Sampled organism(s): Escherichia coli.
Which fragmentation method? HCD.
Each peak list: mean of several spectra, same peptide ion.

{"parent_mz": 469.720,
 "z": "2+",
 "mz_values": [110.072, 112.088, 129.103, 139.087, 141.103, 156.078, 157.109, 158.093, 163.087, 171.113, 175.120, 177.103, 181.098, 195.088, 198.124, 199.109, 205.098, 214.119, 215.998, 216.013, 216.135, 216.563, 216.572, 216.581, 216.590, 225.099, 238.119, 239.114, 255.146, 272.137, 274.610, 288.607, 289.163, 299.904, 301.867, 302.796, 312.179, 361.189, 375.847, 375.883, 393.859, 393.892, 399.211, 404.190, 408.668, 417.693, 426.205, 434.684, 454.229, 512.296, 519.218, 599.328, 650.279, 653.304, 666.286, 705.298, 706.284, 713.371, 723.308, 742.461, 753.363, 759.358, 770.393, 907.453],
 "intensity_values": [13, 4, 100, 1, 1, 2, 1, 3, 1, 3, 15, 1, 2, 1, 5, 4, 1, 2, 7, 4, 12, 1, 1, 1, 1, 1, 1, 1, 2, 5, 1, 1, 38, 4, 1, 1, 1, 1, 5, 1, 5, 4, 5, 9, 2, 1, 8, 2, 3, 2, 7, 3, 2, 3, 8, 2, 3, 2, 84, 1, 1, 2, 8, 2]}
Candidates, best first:
  SKGFDDNR [almost certain]
Chemical formula: C38H59N13O15 | Matched intensity: 51% | From protein: Exodeoxyribonuclease III (xthA, P09030) | Position in protein: 217-224 | Organism: Escherichia coli | Residues the ladder does not order: none
Peak annotations: y6 723.308, y2 289.163, y1 175.120, b2 216.135, y3 404.190, y5 666.286, y7(2+) 426.205, y4 519.218, y2-NH3 272.137, b2-H2O 198.124, imm. R-NH3 112.088, b2-NH3 199.109, y6-NH3 706.284, y1-NH3 158.093, y6-H2O 705.298, b6 650.279, b3-H2O 255.146, int(GF-CO) 177.103, int(GF) 205.098, y1-H2O 157.109, y7-NH3(2+) 417.693